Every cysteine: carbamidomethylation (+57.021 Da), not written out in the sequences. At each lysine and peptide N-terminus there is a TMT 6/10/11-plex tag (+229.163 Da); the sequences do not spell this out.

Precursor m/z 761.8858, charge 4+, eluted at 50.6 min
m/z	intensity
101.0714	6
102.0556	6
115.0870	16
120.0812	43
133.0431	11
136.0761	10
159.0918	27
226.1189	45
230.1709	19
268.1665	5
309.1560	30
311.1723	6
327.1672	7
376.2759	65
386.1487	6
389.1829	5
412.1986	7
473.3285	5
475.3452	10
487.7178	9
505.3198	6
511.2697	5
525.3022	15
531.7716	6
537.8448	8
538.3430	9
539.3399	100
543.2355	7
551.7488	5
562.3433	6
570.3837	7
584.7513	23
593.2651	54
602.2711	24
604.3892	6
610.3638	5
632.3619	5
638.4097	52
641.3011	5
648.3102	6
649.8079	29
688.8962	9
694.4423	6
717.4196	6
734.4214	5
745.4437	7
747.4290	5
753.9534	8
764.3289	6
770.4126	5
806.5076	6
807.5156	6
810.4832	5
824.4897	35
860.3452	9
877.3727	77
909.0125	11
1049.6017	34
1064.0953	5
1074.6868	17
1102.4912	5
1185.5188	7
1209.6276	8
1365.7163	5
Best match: SDSEDNPQTLLFSATCPQWVYK
ID confidence: 90%
Modifications: only the fixed ones
Elemental formula: C130[13C]8H208N30[15N]2O43S
Matched intensity: 63%
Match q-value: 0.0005
Neutral mass: 3043.514 Da
Order not fixed by the main ion series: S1-E4, D5-N6, P7-Q8, T9-T15, P17-Q18
Annotation: 376.2759 y1 | 539.3399 y2 | 638.4097 y3 | 824.4897 y4 | 1049.6017 y6 | 525.3022 y6++ | 1209.6276 y7 | 648.3102 b4 | 877.3727 b6 | 1102.4912 b8 | 860.3452 b6-NH3 | 1185.5188 b9-H2O | 226.1189 PQ internal | 309.1560 PQT-H2O internal | 327.1672 PQT internal | 386.1487 CPQ internal | 412.1986 PQW internal | 511.2697 PQWV internal | 101.0714 Imm-Q | 102.0556 Imm-E | 120.0812 Imm-F | 133.0431 Imm-C(cam) | 136.0761 Imm-Y | 159.0918 Imm-W | 230.1709 whole tag

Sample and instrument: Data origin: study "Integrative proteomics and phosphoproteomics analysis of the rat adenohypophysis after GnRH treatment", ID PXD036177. Biological source: Rattus norvegicus. Experimental condition: material: adenohypophysis; multiplexed conditions: negative control and GnRH (gonadorelin) treated. Proteolytic enzyme: trypsin. Setup: Q Exactive HF, HCD.